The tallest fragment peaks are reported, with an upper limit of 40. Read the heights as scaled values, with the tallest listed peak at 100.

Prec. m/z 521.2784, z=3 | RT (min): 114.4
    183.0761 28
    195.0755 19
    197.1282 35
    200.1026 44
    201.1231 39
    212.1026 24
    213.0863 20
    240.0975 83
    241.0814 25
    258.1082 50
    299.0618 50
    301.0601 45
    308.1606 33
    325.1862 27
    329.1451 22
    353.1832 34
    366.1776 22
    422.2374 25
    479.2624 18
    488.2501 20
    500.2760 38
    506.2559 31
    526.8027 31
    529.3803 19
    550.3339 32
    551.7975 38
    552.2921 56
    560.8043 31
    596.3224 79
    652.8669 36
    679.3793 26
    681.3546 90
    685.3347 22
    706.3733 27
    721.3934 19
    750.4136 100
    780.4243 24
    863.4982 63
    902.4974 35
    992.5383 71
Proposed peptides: {"EQIAQEIAEKFQK": "almost certain"}
PTMs: none | Molecular formula: C69H112N18O23 | Monoisotopic mass: 1560.8148 Da | Mass error: -0.9 ppm | Intensity explained: 53% | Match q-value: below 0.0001 | Protein: Large ribosomal subunit protein uL10 (rplJ, Q8KG17) | Position in protein: 8-20 | Stretches of unproven order: E1-Q2, F11-K13
Ions assigned: 750.41 -> y6, 240.10 -> b2-H2O, 596.32 -> y10²⁺, 992.54 -> y8, 863.50 -> y7, 552.29 -> y9-NH3²⁺, 258.11 -> b2, 200.10 -> internal AQ, 551.80 -> y9-H2O²⁺, 652.87 -> y11²⁺, 353.18 -> b3-H2O, 550.33 -> y4, 560.80 -> y9²⁺, 679.38 -> y5, 241.08 -> b2-NH3, 422.24 -> y3, 329.15 -> internal AQE

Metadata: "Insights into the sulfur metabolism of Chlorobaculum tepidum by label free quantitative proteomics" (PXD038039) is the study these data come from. The specimen is from Chlorobaculum tepidum TLS. Experimental condition: material: whole cell lysate; time: 40 hours post incubation. Peptides were generated by digestion with trypsin. Fragmentation method: HCD.